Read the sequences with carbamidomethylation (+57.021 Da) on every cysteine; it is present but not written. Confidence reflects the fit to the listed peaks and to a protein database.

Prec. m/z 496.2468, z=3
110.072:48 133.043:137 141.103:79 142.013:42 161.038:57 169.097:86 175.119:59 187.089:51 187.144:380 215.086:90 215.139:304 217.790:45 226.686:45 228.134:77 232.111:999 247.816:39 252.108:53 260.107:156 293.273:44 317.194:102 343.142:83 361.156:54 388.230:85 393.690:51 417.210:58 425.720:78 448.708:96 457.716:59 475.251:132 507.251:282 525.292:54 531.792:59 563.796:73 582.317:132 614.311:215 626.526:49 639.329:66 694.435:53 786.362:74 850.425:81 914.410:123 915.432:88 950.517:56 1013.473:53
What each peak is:
imm(H)	110.072
a1	133.043
y1	175.119
int. TL-CO	187.144
int. TL	215.139
int. VQ	228.134
a2	232.111
int. NH	252.108
b2	260.107
y3	317.194
b3-H2O	343.142
b3	361.156
y4	388.230
y7++	393.690
y8-CH4SO++	425.720
y8++	457.716
y9-CH4SO++	475.251
y9++	507.251
y5	525.292
y10-CH4SO++	531.792
y10++	563.796
y11-CH4SO++	582.317
y11++	614.311
y6	639.329
y7	786.362
y8-CH4SO	850.425
y8	914.410
y9	1013.473
First choice: CVTLVQM(+15.99)NHAAAR
Chance of being right: 99%
Mods: oxidation on M7; Formula: C60H103N21O19S2; Intensity explained: 81%; Protein: Condensin-2 complex subunit G2 (NCAPG2, Q86XI2); Position in protein: 540-552; Precursor neutral mass: 1485.719 Da; Residues whose order the peaks leave open: C1-V2

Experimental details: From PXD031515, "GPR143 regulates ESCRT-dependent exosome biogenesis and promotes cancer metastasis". Sample source (organism): Homo sapiens. Acquisition was done on Q Exactive.